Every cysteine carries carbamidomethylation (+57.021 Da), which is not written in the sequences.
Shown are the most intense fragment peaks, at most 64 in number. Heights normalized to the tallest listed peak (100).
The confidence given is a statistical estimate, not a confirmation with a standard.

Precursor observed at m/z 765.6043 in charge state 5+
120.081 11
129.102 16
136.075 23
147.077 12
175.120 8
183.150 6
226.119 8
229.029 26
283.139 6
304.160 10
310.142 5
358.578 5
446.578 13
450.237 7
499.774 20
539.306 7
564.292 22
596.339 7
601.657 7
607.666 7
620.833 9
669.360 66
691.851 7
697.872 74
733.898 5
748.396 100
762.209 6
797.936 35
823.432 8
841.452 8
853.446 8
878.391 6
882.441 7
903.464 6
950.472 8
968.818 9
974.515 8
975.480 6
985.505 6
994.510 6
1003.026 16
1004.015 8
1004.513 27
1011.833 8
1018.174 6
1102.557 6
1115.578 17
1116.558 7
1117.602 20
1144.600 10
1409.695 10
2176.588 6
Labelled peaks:
175.120 → y1+
304.160 → y2+
450.237 → y8++
499.774 → y9++
564.292 → y10++
620.833 → y11++
669.360 → y12++
446.578 → y12+++
697.872 → y13++
748.396 → y14++
797.936 → y15++
841.452 → b10+
1004.513 → b11+
1117.602 → b12+
1409.695 → b14+
974.515 → b19++
1003.026 → b20++
1115.578 → b22++
882.441 → y8-NH3+
853.446 → y16-NH3++
823.432 → b10-H2O+
994.510 → b20-NH3++
762.209 → precursor-NH3^5
226.119 → int PQ
283.139 → int GPQ
136.075 → imm. Y
Match: KGVNIGGAGSYIYEKPLAEGPQVTGPIEVPAARAEER 90%
Mods: none
Calculated monoisotopic mass: 3822.9905 Da
Precursor mass error: -1.4 ppm
Organism: Homo sapiens

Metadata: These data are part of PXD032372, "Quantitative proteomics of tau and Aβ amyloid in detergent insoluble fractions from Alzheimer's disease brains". The analysed material came from Homo sapiens. The sample: material: frontal cortex; clinical group: Alzheimer's disease. Proteins were subjected to digestion with Lys-N. Data were collected with HCD fragmentation on Orbitrap Eclipse.